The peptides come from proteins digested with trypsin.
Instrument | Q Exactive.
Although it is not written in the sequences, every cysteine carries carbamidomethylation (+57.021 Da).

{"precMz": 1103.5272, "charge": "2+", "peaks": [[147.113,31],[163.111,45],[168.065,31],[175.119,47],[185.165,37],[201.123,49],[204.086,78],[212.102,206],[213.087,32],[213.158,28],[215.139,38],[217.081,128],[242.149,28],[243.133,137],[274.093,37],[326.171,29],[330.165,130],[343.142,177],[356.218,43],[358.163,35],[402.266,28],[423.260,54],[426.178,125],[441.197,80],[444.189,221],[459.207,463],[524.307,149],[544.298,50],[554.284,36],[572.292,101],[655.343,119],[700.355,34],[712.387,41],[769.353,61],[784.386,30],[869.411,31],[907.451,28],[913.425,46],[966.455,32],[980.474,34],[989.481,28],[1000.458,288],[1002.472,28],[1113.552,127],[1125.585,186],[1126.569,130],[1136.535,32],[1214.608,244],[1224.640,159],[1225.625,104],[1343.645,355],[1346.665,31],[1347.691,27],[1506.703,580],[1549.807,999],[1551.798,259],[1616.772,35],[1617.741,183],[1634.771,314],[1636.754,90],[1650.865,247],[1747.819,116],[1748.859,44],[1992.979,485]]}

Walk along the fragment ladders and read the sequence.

The precursor is at m/z 1103.5272, its charge is 2+, and its neutral mass is 2205.040 Da.

y ions: C-terminus first, starting mass water plus a proton (19.018):
y1 147.113: +128.095 = K
y3 423.260: +276.147 = possibly L/I + Y (order not shown)
y4 524.307: +101.047 = T
y5 655.343: +131.036 = M
y6 784.386: +129.043 = E
y7 913.425: +129.039 = E
y8 1000.458: +87.033 = S
y9 1113.552: +113.094 = L/I
y10 1214.608: +101.056 = T
y11 1343.645: +129.037 = E
y12 1506.703: +163.058 = Y
y13 1634.771: +128.068 = Q
The last y ion falls 571.28 short of MH+, which corresponds to an open gap

Start at 1.007 (a proton) and follow the b series from the N-terminus:
b2 217.081: +216.074 = possibly D + T, or E + S (order not shown)
b3 330.165: +113.084 = L/I
b4 459.207: +129.042 = E
b5 572.292: +113.085 = L/I
b6 700.355: +128.063 = Q

Combined: [216.074]LELQYETLSEEMT[276.147]K. These steps give only the mass of each gap. Read L as L or I.

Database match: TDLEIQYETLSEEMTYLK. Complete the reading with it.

216.074 = TD (calculated 216.075)
276.147 = YL (calculated 276.147)
Total: 2205.040 Da calculated, 2205.040 Da from the precursor.

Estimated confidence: very high, 99%
Marked peaks: 147.11 (y1); 201.12 (LS internal); 215.14 (TL internal); 217.08 (b2); 242.15 (IQ internal); 243.13 (LE internal); 330.17 (b3); 356.22 (LEI internal); 358.16 (DLE internal); 423.26 (y3); 441.20 (b4-H2O); 459.21 (b4); 524.31 (y4); 544.30 (a5); 554.28 (b5-H2O); 572.29 (b5); 655.34 (y5); 700.36 (b6); 784.39 (y6); 913.43 (y7); 1000.46 (y8); 1113.55 (y9); 1214.61 (y10); 1343.65 (y11); 1506.70 (y12); 1616.77 (y13-H2O); 1617.74 (y13-NH3); 1634.77 (y13); 1747.82 (y14)